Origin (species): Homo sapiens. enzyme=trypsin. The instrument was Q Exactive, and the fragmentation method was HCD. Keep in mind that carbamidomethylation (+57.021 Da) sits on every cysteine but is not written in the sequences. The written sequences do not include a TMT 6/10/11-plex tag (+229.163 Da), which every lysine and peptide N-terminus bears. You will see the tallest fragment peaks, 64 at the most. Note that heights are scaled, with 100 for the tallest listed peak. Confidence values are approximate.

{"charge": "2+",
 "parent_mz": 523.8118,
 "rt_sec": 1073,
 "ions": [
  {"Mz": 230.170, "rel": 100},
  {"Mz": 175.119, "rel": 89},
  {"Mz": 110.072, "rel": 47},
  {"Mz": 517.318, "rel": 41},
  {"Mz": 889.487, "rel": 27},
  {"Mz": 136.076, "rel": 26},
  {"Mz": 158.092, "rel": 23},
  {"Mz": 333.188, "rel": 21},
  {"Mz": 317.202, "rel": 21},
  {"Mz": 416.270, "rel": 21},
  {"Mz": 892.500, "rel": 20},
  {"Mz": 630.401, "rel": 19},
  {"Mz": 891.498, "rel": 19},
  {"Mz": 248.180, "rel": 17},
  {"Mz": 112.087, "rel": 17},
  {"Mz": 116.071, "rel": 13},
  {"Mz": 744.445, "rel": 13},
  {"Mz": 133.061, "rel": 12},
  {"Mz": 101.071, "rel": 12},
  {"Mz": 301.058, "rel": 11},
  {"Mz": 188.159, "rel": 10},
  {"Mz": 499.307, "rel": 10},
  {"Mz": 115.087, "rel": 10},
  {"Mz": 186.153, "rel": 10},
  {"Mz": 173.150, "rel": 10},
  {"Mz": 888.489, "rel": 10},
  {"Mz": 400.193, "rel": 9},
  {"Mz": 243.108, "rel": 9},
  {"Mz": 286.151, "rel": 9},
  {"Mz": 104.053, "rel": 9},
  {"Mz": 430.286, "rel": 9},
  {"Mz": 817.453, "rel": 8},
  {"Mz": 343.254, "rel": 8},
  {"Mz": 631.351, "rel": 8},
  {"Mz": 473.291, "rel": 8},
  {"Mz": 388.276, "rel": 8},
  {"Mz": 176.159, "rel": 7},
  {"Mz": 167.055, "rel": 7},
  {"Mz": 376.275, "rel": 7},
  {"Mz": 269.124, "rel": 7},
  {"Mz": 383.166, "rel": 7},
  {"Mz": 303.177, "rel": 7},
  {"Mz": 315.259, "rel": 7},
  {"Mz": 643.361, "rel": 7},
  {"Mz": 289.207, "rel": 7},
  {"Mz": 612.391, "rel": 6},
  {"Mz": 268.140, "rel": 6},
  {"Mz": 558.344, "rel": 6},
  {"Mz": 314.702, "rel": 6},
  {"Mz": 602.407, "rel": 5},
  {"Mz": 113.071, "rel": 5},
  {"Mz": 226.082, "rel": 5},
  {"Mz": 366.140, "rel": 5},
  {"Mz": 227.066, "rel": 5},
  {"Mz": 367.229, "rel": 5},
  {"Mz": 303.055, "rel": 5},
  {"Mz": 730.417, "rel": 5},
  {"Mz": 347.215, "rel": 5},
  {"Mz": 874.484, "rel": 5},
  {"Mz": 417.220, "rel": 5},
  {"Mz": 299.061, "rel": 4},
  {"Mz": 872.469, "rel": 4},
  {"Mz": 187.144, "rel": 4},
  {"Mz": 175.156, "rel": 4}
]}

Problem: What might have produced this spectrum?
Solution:
* SVTLNQR (98%)

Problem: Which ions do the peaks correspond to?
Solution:
m/z 101.071: imm. Q
m/z 112.087: imm. R-NH3
m/z 158.092: y1-NH3+
m/z 175.119: y1+
m/z 230.170: cleaved tag
m/z 286.151: y2-NH3+
m/z 289.207: a1+
m/z 303.177: y2+
m/z 317.202: b1+
m/z 388.276: a2+
m/z 400.193: y3-NH3+
m/z 416.270: b2+
m/z 417.220: y3+
m/z 499.307: b3-H2O+
m/z 517.318: b3+
m/z 602.407: a4+
m/z 612.391: b4-H2O+
m/z 630.401: b4+
m/z 631.351: y5+
m/z 730.417: y6+
m/z 744.445: b5+

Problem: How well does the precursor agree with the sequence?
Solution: The m/z should be 523.8114 in theory, so the error is +0.7 ppm.